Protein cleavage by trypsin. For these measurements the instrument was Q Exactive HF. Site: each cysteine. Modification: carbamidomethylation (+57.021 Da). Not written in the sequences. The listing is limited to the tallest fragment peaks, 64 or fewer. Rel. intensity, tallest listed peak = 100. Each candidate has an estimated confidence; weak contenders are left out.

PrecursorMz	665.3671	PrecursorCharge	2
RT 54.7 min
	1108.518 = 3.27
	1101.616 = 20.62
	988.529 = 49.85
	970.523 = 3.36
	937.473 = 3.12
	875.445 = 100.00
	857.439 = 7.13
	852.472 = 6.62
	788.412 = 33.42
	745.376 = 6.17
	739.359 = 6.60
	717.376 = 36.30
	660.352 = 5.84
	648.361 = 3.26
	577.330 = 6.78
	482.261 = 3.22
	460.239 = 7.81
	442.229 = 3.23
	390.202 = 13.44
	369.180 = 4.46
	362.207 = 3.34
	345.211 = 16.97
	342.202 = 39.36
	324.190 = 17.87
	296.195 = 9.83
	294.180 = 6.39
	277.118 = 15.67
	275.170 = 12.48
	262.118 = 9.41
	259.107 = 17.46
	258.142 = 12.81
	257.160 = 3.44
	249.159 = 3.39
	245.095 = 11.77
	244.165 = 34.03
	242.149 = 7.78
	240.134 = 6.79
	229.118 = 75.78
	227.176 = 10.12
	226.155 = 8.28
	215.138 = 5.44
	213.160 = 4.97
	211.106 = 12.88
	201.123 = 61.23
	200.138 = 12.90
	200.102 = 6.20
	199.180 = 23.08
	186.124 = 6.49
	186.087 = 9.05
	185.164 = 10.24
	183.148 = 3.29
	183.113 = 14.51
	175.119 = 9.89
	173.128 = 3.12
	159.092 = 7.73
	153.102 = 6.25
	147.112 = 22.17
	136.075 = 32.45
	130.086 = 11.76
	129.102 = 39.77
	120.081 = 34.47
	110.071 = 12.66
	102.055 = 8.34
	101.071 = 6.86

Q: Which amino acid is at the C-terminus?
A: It is lysine (K).

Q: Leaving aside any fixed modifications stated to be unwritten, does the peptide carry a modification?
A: No.

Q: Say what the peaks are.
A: [(102.055, "a1"), (129.102, "y1-H2O"), (130.086, "y1-NH3"), (147.112, "y1"), (185.164, "internal VI-CO"), (199.180, "internal IL-CO"), (201.123, "a2"), (211.106, "b2-H2O"), (213.160, "internal VI"), (226.155, "y2-H2O"), (227.176, "internal IL"), (229.118, "b2"), (240.134, "internal GSI-H2O"), (244.165, "y2"), (258.142, "internal GSI"), (324.190, "b3-H2O"), (342.202, "b3"), (345.211, "y3"), (442.229, "y4-H2O"), (460.239, "y4"), (660.352, "y6"), (717.376, "y7"), (788.412, "y8"), (852.472, "b9-H2O"), (857.439, "y9-H2O"), (875.445, "y9"), (970.523, "y10-H2O"), (988.529, "y10"), (1101.616, "y11")]

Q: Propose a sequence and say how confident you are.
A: EVILSAGSIDTPK [confident, 99%]